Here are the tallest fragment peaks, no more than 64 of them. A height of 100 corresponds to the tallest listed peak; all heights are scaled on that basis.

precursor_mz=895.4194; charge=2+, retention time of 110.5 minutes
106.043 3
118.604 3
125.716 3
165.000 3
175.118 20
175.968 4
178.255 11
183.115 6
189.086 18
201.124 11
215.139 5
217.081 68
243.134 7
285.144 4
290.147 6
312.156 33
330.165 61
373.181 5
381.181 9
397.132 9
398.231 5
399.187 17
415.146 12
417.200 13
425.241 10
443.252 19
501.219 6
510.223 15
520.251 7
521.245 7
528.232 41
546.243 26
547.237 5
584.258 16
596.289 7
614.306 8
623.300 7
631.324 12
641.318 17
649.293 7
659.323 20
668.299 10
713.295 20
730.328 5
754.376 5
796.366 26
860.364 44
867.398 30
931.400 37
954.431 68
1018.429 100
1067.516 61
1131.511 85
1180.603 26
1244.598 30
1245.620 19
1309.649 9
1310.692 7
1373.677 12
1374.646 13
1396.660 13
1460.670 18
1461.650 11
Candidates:
* SELSEILSAFEFM(+15.99)DR (0.99)
Molecular formula: C78H120N18O28S
Calculated mass: 1788.8240 Da
Precursor mass error: +0.1 ppm
Intensity explained: 80%
Backbone bonds with an ion: 12 of 14
Neutral mass: 1788.824 Da
Order not shown by the fragments: S1-E2, F12-M13
Explained peaks: y1 (175.12) | y2 (290.15) | y4 (584.26) | y5 (713.30) | y6 (860.36) | y7 (931.40) | y8 (1018.43) | y9 (1131.51) | y10 (1244.60) | y12 (1460.67) | b2 (217.08) | b3 (330.17) | b4 (417.20) | b5 (546.24) | b6 (659.32) | y3-CH4SO (373.18) | y4-CH4SO (520.25) | y5-CH4SO (649.29) | y6-CH4SO (796.37) | y7-CH4SO (867.40) | y8-CH4SO (954.43) | y9-CH4SO (1067.52) | y10-CH4SO (1180.60) | y11-CH4SO (1309.65) | b3-H2O (312.16) | b4-H2O (399.19) | b5-H2O (528.23) | b6-H2O (641.32) | a2 (189.09) | LS-H2O internal (183.12) | LS internal (201.12) | EL-CO internal (215.14) | EL internal (243.13) | LSEI internal (443.25)

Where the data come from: Sample conditions: organism: Saccharomyces cerevisiae. The digesting enzyme was trypsin. MS2 fragmentation method: HCD.